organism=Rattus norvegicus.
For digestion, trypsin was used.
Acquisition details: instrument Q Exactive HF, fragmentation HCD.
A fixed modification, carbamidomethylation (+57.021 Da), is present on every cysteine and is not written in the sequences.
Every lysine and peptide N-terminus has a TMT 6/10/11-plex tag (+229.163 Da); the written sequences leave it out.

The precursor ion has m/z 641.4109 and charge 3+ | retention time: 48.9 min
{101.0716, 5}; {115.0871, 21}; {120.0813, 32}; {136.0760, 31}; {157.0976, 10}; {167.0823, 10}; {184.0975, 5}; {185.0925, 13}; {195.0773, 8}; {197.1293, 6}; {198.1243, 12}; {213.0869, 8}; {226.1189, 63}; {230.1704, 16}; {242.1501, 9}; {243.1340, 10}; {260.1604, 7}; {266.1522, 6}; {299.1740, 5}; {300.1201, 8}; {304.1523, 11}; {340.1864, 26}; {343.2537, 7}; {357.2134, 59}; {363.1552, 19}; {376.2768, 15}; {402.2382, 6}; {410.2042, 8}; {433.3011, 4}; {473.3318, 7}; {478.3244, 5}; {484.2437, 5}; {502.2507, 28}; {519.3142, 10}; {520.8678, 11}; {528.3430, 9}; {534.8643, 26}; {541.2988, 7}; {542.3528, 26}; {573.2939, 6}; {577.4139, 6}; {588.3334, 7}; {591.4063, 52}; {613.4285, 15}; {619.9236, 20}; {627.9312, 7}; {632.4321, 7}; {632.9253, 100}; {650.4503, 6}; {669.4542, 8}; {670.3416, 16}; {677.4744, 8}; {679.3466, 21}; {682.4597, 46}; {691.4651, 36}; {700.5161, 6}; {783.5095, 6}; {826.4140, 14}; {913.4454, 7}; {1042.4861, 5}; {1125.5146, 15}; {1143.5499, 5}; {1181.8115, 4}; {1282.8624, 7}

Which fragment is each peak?
imm. Q	101.0716
PS-CO internal	157.0976
PS-H2O internal	167.0823
PS internal	185.0925
VP internal	197.1293
PQ-CO internal	198.1243
PQ internal	226.1189
whole tag	230.1704
y2-H2O	242.1501
y2-NH3	243.1340
y2	260.1604
y3-NH3	340.1864
b1	343.2537
y3	357.2134
PSPQ internal	410.2042
b5^2+	478.3244
b6^2+	534.8643
y5	541.2988
b7^2+	591.4063
b8-H2O^2+	632.9253
b9-H2O^2+	682.4597
b9^2+	691.4651
b2	700.5161
b11^2+	783.5095
b7	1181.8115
b8	1282.8624

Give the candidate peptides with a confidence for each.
{"IKPTGLLTVPSPQI": "99%"}

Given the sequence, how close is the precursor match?
The expected m/z is 641.4079, making the error +4.7 ppm.

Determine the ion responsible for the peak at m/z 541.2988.
m/z: 541.2988 | Ion: y5 | Description: the last 5 residues (PSPQI), charge 1+

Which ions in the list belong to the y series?
y2, y3 and y5.